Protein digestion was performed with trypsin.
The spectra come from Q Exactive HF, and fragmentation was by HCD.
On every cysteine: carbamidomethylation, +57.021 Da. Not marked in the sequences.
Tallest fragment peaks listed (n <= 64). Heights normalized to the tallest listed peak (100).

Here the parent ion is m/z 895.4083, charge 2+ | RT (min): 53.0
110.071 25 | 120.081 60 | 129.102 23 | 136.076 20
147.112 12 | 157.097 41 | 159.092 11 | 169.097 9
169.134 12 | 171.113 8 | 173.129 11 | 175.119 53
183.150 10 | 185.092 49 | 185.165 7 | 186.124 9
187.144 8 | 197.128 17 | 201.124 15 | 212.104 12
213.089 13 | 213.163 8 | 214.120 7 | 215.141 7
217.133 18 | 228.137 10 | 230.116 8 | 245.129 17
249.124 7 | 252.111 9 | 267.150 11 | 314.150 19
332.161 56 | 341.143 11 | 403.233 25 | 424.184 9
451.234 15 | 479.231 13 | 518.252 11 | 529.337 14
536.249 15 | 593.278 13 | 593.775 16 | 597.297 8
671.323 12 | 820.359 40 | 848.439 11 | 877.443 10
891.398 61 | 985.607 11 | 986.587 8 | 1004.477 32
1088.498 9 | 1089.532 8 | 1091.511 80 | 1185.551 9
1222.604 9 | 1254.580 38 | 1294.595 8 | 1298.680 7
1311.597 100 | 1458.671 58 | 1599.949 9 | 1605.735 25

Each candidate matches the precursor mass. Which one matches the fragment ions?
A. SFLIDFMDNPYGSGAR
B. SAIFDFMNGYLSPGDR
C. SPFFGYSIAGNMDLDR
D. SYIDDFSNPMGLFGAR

Select C (SPFFGYSIAGNMDLDR). The b and y ion matches total 1 for A, 1 for B, 15 for C and 3 for D.

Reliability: 0.99
Explained peaks: y1 175.119; y3 403.233; y4 518.252; y7 820.359; y8 891.398; y9 1004.477; y10 1091.511; y11 1254.580; y12 1311.597; y13 1458.671; y14 1605.735; b2 185.092; b3 332.161; b4 479.231; b5 536.249; b3-H2O 314.150; a2 157.097; a4 451.234; SI-CO internal 173.129; SI internal 201.124; PF-CO internal 217.133; PF internal 245.129; Imm-F 120.081; Imm-Y 136.076